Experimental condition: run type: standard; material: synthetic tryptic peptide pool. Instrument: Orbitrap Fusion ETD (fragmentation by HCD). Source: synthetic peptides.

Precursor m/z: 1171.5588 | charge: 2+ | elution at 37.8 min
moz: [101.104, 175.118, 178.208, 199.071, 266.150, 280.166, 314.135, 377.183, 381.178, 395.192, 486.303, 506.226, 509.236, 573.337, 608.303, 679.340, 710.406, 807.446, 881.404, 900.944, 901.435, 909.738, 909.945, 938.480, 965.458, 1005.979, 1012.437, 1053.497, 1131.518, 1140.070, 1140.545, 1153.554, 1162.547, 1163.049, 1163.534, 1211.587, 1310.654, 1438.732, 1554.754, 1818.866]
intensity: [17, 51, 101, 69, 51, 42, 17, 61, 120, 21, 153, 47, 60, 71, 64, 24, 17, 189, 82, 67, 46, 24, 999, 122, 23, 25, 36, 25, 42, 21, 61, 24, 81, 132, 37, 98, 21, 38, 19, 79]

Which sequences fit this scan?
[Gln->pyro-Glu]-QPVSEPPADQVASDMPHSPTLR, 99%

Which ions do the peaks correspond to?
175.118 [y1+] | 486.303 [y4+] | 573.337 [y5+] | 710.406 [y6+] | 807.446 [y7+] | 938.480 [y8+] | 1053.497 [y9+] | 1140.545 [y10+] | 1211.587 [y11+] | 1310.654 [y12+] | 1438.732 [y13+] | 1818.866 [y17+] | 909.945 [y17++] | 395.192 [b4+] | 1131.518 [b11+] | 900.944 [y17-H2O++] | 901.435 [y17-NH3++] | 965.458 [y18-H2O++] | 377.183 [b4-H2O+] | 506.226 [b5-H2O+] | 280.166 [a3+] | 1162.547 [prec-H2O++] | 1163.049 [prec-NH3++] | 266.150 [int PPA] | 314.135 [int SEP] | 381.178 [int PPAD] | 509.236 [int PPADQ] | 608.303 [int PPADQV] | 1163.534 [prec-NH3++ iso1]

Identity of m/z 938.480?
m/z 938.480 is identified as y8+, representing the last 8 residues (MPHSPTLR), charge 1+.

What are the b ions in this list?
b4 and b11.

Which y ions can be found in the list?
y1, y4, y5, y6, y7, y8, y9, y10, y11, y12, y13 and y17.